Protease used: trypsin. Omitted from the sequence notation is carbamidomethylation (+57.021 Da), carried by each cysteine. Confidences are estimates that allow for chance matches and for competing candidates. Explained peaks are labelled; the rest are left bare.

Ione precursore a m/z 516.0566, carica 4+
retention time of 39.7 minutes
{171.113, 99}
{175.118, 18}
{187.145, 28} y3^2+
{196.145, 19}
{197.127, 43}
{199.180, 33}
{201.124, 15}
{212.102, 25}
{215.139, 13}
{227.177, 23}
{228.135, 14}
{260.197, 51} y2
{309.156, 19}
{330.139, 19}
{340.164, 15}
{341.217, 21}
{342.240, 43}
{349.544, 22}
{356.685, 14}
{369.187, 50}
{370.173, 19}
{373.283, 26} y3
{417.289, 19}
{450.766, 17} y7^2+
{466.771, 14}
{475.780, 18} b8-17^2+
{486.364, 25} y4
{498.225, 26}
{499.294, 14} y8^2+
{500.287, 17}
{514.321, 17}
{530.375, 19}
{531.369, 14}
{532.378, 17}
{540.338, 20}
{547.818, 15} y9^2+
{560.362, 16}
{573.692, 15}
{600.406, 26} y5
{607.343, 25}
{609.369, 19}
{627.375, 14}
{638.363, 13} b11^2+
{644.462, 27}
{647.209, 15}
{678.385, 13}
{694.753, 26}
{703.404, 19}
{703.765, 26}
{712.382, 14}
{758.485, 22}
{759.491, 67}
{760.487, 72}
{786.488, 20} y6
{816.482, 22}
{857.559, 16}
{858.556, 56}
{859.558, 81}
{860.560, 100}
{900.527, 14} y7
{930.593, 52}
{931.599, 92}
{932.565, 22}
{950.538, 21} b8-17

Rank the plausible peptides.
QLLLHSKFPPNWNILIK (0.99)

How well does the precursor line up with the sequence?
Theoretical m/z = 516.0557, thus error = +1.8 ppm.

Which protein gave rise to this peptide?
Mucin-7 (MUC7, A0A8U0V1Y4, Mustela putorius), residues 44 to 60; the same sequence is also encoded elsewhere (other genes: 1).